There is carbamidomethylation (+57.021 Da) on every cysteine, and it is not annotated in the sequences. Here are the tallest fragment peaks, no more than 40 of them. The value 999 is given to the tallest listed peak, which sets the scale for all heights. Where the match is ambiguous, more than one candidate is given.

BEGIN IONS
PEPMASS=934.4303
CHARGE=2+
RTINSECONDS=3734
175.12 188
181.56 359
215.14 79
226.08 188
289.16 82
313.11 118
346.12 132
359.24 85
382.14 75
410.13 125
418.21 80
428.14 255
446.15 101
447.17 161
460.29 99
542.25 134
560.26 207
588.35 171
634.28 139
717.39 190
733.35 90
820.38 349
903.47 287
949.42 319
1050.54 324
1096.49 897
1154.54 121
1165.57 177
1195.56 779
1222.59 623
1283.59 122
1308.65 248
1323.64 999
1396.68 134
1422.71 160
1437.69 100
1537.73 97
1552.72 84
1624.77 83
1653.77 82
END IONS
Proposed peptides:
1. ENSDVTGDFWEQTAIR (confidence 0.99)
Modified residues: none | Molecular formula: C80H118N22O30 | Intensity explained: 46% | Bond coverage: 13 of 15 | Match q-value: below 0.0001 | Organism: Saccharomyces cerevisiae | Order not fixed by the main ion series: E1-N2, A14-I15
Annotation:
- 175.12: y1
- 226.08: b2-H2O
- 313.11: b3-H2O
- 359.24: y3
- 428.14: b4-H2O
- 446.15: b4
- 460.29: y4
- 588.35: y5
- 717.39: y6
- 903.47: y7
- 1050.54: y8
- 1165.57: y9
- 1222.59: y10
- 1323.64: y11
- 1422.71: y12
- 1537.73: y13
- 1624.77: y14
Probable co-eluting peptide: ITTDEIVFESVSEEGGR (2+), giving b2 215.14, y3 289.16, y4 418.21, b5 560.26, y6 634.28, y7 733.35, y8 820.38, y9 949.42, y10 1096.49, y11 1195.56, y12 1308.65, y13 1437.69, y14 1552.72, y15 1653.77

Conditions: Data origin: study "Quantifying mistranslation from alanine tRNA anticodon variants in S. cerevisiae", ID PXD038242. Sample: Saccharomyces cerevisiae. Protease for the digest: trypsin. Fragment spectra were generated by HCD and measured on Orbitrap Eclipse.